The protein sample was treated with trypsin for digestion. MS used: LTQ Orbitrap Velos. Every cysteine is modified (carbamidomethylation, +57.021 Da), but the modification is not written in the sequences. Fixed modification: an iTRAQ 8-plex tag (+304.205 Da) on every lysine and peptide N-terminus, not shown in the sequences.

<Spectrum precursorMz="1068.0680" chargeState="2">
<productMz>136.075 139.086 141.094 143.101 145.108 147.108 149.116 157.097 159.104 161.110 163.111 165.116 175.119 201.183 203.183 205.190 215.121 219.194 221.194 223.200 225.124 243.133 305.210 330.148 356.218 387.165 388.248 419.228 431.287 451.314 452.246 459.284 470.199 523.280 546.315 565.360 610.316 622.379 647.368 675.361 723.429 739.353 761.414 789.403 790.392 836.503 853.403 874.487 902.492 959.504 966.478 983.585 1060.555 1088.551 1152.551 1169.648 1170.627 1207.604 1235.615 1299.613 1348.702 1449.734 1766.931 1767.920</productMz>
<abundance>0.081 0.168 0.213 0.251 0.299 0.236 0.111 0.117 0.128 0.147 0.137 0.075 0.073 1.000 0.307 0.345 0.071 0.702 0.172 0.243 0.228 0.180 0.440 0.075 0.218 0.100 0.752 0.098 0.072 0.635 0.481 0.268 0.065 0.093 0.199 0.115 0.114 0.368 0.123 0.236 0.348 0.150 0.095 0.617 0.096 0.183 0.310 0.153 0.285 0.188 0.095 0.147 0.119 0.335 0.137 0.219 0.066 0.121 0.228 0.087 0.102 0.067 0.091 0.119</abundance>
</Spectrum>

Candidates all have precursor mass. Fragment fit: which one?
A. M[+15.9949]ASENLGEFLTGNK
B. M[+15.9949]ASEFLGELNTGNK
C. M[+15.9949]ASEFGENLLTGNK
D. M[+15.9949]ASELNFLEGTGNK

The answer is A. Matches (b and y ions) = 15 for A, 8 for B, 10 for C and 10 for D.

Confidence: confident
Interpreted peaks: 305.210 is cleaved tag | 419.228 is int. FLTG | 451.314 is y1 | 452.246 is b1 | 459.284 is b2-64 | 523.280 is b2 | 546.315 is b3-64 | 565.360 is y2 | 610.316 is b3 | 622.379 is y3 | 675.361 is b4-64 | 723.429 is y4 | 739.353 is b4 | 789.403 is b5-64 | 836.503 is y5 | 853.403 is b5 | 959.504 is b7-64 | 966.478 is b6 | 983.585 is y6 | 1088.551 is b8-64 | 1152.551 is b8 | 1169.648 is y8 | 1235.615 is b9-64 | 1299.613 is b9 | 1348.702 is b10-64